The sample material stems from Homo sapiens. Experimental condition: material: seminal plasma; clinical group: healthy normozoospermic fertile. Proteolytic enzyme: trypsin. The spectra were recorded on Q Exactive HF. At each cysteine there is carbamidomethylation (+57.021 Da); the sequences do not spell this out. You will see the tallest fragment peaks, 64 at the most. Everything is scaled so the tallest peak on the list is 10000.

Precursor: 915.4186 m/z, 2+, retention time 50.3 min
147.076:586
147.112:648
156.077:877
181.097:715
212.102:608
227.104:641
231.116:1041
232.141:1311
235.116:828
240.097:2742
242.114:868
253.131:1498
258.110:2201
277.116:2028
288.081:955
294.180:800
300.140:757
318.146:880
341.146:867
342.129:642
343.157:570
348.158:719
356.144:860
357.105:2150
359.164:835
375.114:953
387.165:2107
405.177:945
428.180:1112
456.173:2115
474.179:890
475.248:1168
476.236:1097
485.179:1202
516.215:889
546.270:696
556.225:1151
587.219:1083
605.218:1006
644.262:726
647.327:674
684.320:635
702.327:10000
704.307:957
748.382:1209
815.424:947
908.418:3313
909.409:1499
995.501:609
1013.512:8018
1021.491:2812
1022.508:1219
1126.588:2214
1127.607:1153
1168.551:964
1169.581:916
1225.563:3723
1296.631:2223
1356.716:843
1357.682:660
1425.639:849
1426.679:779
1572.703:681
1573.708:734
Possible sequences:
* EQFEAGFICTTAGWGR (99%)
Modified residues: only the fixed ones; Formula: C81H116N22O25S; Monoisotopic mass: 1828.8203 Da; Precursor mass error: +1.3 ppm; Explained intensity: 34%; Cleavages seen: 12 of 15; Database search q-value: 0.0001; Protein match: Ovochymase-2 (OVCH2, Q7RTZ1); Organism: Homo sapiens; Precursor neutral mass: 1828.823 Da
Fragment matches: y2 (232.141); b2-H2O (240.097); b2 (258.110); int FEA (348.158); b3-H2O (387.165); b3 (405.177); y4 (475.248); b4-H2O (516.215); y5 (546.270); b6-H2O (644.262); y6 (647.327); y7 (748.382); y8 (908.418); y9 (1021.491); y10 (1168.551); y11 (1225.563); y12 (1296.631); y13 (1425.639); y14 (1572.703); y14 iso1 (1573.708)
Probably co-isolated: DGDSVMVLPTIPEEEAK (2+, m/z 915.45): y1 (147.112); b3 (288.081); b4 (375.114); y4 (476.236); y6 (702.327); y9 (1013.512); y12 (1356.716)